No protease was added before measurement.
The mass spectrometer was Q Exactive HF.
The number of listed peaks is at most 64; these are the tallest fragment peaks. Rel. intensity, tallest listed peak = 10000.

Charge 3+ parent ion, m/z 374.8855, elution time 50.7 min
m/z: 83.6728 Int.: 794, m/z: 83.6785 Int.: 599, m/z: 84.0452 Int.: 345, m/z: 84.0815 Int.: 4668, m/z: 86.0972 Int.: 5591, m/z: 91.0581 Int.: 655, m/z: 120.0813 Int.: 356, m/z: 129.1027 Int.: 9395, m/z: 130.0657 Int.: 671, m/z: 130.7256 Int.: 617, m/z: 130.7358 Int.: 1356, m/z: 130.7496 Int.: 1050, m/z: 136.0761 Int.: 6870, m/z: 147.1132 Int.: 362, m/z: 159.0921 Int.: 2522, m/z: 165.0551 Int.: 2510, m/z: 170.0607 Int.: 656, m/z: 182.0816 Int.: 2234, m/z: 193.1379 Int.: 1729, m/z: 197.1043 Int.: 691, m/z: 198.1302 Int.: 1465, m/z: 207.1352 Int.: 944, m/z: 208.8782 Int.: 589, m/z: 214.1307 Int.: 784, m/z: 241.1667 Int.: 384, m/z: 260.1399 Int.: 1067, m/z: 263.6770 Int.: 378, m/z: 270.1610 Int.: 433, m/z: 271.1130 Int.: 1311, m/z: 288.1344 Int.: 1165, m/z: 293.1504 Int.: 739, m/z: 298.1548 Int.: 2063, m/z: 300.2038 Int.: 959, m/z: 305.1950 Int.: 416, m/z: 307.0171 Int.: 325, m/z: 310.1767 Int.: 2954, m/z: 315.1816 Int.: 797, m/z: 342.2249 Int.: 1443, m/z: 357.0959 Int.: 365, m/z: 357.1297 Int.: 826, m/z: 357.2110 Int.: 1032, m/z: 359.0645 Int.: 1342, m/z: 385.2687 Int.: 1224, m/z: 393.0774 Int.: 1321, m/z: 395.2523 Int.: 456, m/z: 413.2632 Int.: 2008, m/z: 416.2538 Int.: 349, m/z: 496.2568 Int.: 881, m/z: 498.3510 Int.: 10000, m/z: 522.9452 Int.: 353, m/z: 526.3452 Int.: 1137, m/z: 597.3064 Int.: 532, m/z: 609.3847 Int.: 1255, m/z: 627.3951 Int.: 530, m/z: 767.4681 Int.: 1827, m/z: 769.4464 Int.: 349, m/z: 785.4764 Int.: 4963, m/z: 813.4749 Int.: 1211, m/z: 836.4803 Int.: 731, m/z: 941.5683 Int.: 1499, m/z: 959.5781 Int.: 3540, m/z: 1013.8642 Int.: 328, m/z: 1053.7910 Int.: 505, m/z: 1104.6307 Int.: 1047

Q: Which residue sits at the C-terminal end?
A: The residue is tyrosine (Y).

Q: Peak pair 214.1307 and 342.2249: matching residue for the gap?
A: The spacing comes out at 128.0942. That corresponds to lysine (K), residue mass 128.0950.

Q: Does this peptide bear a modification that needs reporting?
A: None to report.

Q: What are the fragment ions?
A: 498.35 a5, 136.08 imm Y, 86.10 imm L/I, 785.48 a7, 84.08 imm K-NH3, 310.18 y2, 159.09 imm W, 182.08 y1, 413.26 b4, 941.57 b8, 198.13 b4-H2O++, 342.22 b3, 609.38 b6-H2O, 385.27 a4, 813.47 b7, 526.35 b5, 207.14 b4++, 496.26 y3, 214.13 b2, 293.15 y2-NH3, 197.10 b2-NH3, 597.31 y4, 627.40 b6, 395.25 b4-H2O, 305.20 b6-H2O++, 263.68 b5++

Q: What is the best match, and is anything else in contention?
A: GRKALTWKY
Probability correct: 99%

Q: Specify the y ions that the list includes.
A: y1, y2, y3 and y4.